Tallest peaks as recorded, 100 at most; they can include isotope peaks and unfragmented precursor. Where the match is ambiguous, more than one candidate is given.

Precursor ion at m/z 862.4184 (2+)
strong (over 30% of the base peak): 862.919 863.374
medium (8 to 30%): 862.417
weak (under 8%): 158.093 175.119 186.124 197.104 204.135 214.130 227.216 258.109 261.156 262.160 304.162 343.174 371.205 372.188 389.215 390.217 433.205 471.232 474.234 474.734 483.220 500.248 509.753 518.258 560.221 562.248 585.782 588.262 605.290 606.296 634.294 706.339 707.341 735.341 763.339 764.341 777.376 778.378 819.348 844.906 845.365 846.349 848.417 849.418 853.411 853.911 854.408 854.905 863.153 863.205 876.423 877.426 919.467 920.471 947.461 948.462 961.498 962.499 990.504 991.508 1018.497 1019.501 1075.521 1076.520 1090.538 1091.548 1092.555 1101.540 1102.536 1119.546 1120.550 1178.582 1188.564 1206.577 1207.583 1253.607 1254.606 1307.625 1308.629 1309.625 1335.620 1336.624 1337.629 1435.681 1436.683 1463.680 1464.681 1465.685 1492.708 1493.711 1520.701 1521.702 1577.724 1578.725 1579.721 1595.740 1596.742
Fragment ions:
862.919  p^2 M+1
862.417  p^2
261.156  y3
1336.624  b12 M+1
1335.620  b12
853.911  p-NH3^2
1018.497  b9
947.461  b8
372.188  y4-NH3
854.408  p-NH3^2 M+1
389.215  y4
204.135  y2
1464.681  b13 M+1
763.339  b6
706.339  y7
777.376  y8
605.290  y6
1019.501  b9 M+1
876.423  b7
1119.546  b10
1307.625  a12
948.462  b8 M+1
848.417  y9
1463.680  b13
1308.629  a12 M+1
1120.550  b10 M+1
1521.702  b14 M+1
1206.577  b11
1578.725  b15 M+1
853.411  p-H2O^2
1435.681  a13
764.341  b6 M+1
990.504  a9
371.205  y4-H2O
877.426  b7 M+1
606.296  y6 M+1
919.467  a8
849.418  y9 M+1
961.498  y10
1436.683  a13 M+1
1091.548  a10
518.258  y5
1577.724  b15
1207.583  b11 M+1
1520.701  b14
778.378  y8 M+1
1337.629  b12 M+2
197.104  b2-NH3
707.341  y7 M+1
186.124  y2-H2O
474.234  b8^2
962.499  y10 M+1
991.508  a9 M+1
262.160  y3 M+1
1178.582  a11
214.130  b2
1493.711  y14-H2O M+1
1492.708  y14-H2O
1253.607  y12
509.753  b9^2
1188.564  b11-H2O
1092.555  a10 M+1
920.471  a8 M+1
634.294  b5
500.248  y5-H2O
1465.685  b13 M+2
471.232  b4
474.734  b8^2 M+1
1254.606  y12 M+1
1102.536  b10-H2O M+1
343.174  b3
588.262  y6-NH3
1101.540  b10-H2O
854.905  p-NH3^2 M+2
390.217  y4 M+1
1579.721  b15 M+2
735.341  a6
1309.625  a12 M+2
258.109  internal-EQ
1090.538  y11
Best candidate: GREQYELAATSEQGGK (0.99)
PTMs: none
Molecular formula: C71H114N22O28
Precursor error: +2.9 ppm
Share of listed intensity explained: 62%
Bond coverage: 14 of 15
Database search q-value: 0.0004
Source protein: Sodium/potassium-transporting ATPase subunit alpha (atp1a1a.1, Q9DGL6)
Position in protein: 6-21
Species: Danio rerio
Termini: one end was not made by the enzyme

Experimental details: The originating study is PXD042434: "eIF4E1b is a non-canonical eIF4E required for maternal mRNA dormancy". The sample derives from Danio rerio. The protein sample was treated with trypsin for digestion. The data were collected using HCD fragmentation.